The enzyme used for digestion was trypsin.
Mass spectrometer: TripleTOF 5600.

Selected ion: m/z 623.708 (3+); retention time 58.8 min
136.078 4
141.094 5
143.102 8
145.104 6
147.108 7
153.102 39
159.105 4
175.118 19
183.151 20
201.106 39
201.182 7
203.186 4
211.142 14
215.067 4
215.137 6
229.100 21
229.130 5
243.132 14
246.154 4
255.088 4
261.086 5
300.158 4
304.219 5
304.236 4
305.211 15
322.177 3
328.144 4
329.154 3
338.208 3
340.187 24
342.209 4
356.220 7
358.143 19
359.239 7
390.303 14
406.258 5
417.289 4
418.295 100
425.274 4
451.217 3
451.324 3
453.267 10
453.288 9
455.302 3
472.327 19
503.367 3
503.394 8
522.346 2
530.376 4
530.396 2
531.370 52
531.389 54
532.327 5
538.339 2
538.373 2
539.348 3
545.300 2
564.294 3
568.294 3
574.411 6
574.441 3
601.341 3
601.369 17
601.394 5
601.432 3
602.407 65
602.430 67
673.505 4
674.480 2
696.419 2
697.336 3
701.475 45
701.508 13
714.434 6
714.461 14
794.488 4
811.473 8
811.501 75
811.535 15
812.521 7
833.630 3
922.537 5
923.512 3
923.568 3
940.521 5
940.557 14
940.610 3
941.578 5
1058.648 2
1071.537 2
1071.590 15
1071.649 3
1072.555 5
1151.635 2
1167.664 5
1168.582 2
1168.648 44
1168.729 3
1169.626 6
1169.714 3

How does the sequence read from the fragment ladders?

The precursor is at m/z 623.708, its charge is 3+, and its neutral mass is 1868.102 Da.

y ions, from the C-terminus, starting at water plus a proton (19.018):
y1 175.118: +156.100 = R
y2 246.154: +71.036 = A
y3 359.239: +113.085 = L/I
y4 472.327: +113.088 = L/I
y5 601.369: +129.042 = E
y6 714.461: +113.092 = L/I
y7 811.501: +97.040 = P
y8 940.557: +129.056 = E
y9 1071.590: +131.033 = M
y10 1168.648: +97.058 = P
From the last y ion up to MH+: 700.46 = residues left unassigned

Starting from a proton (1.007), the b series reads from the N-terminus:
b1 418.295: +417.288 = L/I with the terminal +304.21
b2 531.389: +113.094 = L/I
b3 602.407: +71.018 = A
b4 701.475: +99.068 = V

For the matched peptide, (+304.21)-LLAVPMEPLELLAR, the calculated mass is 1868.111 Da. The ladders do not distinguish L from I.

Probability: 0.99
Peak identities: 175.118 is y1, 201.106 is int. PM-CO, 229.100 is int. PM, 229.130 is y2-NH3, 246.154 is y2, 322.177 is int. EPL-H2O, 338.208 is int. LEL-H2O, 340.187 is int. EPL, 342.209 is y3-NH3, 356.220 is int. LEL, 358.143 is int. PME, 359.239 is y3, 390.303 is a1, 406.258 is y7++, 418.295 is b1, 455.302 is y4-NH3, 472.327 is y4, 503.394 is a2, 531.389 is b2, 601.369 is y5, 602.407 is b3, 701.475 is b4, 714.461 is y6, 794.488 is y7-NH3, 811.501 is y7, 922.537 is y8-H2O, 923.512 is y8-NH3, 940.557 is y8, 1071.590 is y9, 1151.635 is y10-NH3, 1168.648 is y10